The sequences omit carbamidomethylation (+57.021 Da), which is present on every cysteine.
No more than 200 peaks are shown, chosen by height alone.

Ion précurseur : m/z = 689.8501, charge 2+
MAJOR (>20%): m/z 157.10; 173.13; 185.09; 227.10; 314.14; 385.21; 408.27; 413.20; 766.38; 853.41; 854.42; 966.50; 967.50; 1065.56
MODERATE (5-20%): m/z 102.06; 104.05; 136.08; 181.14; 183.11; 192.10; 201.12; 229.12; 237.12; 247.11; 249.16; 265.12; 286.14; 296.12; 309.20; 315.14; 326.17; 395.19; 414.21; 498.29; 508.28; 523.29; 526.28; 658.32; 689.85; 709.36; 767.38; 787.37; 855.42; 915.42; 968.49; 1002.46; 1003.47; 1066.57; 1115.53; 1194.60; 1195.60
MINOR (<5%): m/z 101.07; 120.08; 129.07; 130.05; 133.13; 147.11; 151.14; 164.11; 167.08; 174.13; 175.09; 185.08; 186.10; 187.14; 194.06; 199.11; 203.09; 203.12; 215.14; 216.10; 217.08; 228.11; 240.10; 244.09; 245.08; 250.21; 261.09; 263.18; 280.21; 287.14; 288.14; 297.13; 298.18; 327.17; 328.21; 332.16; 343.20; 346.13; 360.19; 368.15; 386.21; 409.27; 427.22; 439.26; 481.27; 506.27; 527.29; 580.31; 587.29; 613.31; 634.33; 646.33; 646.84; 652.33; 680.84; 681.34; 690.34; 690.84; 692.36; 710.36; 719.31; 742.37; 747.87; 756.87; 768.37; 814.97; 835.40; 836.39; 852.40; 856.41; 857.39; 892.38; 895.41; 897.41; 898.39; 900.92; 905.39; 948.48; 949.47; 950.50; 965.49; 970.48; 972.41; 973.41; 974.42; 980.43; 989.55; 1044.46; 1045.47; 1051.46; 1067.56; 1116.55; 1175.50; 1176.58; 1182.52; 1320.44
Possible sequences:
1) SPEVISGEGYGRK	near certain
Modified residues: none
Formula: C59H95N17O21
Theoretical neutral mass: 1377.6888 Da
Explained intensity: 74%
Bond coverage: 10 of 12
Precursor neutral mass: 1377.686 Da
Stretches of unproven order: Y10-R12
Assigned peaks: 102.06 -> E immonium; 136.08 -> Y immonium; 147.11 -> y1+; 157.10 -> a2+; 167.08 -> b2-H2O+; 173.13 -> internal IS-CO; 174.13 -> internal IS-CO iso1; 183.11 -> internal IS-H2O; 185.09 -> b2+; 186.10 -> b2+ iso1; 199.11 -> internal PE-CO; 201.12 -> internal IS; 227.10 -> internal PE; 228.11 -> internal PE iso1; 229.12 -> internal EV; 244.09 -> internal GEG; 286.14 -> a3+; 287.14 -> a3+ iso1; 296.12 -> b3-H2O+; 297.13 -> b3-H2O+ iso1; 314.14 -> b3+; 315.14 -> b3+ iso1; 326.17 -> internal PEV; 327.17 -> internal PEV iso1; 343.20 -> y3-NH3+; 385.21 -> a4+; 386.21 -> a4+ iso1; 395.19 -> b4-H2O+; 413.20 -> b4+; 414.21 -> b4+ iso1; 498.29 -> a5+; 506.27 -> y4-NH3+; 508.28 -> b5-H2O+; 523.29 -> y4+; 526.28 -> b5+; 527.29 -> b5+ iso1; 580.31 -> y5+; 613.31 -> b6+; 646.33 -> y12++; 646.84 -> y12++ iso1; 652.33 -> b7-H2O+; 680.84 -> precursor-H2O++; 681.34 -> precursor-H2O++ iso1; 689.85 -> precursor++; 690.34 -> precursor++ iso1; 690.84 -> precursor++ iso2; 709.36 -> y6+; 710.36 -> y6+ iso1; 766.38 -> y7+; 767.38 -> y7+ iso1; 835.40 -> y8-H2O+; 836.39 -> y8-NH3+; 853.41 -> y8+; 854.42 -> y8+ iso1; 855.42 -> y8+ iso2; 948.48 -> y9-H2O+; 966.50 -> y9+; 967.50 -> y9+ iso1; 968.49 -> y9+ iso2; 1065.56 -> y10+; 1066.57 -> y10+ iso1; 1176.58 -> y11-H2O+; 1194.60 -> y11+

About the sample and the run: This sample is of Homo sapiens origin. Sample conditions: material: cultured cells; method: SILAC triplex (light, medium, heavy), Q Exactive HCD DDA; mixed cell types: embryonic stem cells, embryonic stem cell-derived MSC, bone marrow-derived MSC; extract: chromatin-bound protein fraction; fraction: 1. Dissociation method: HCD.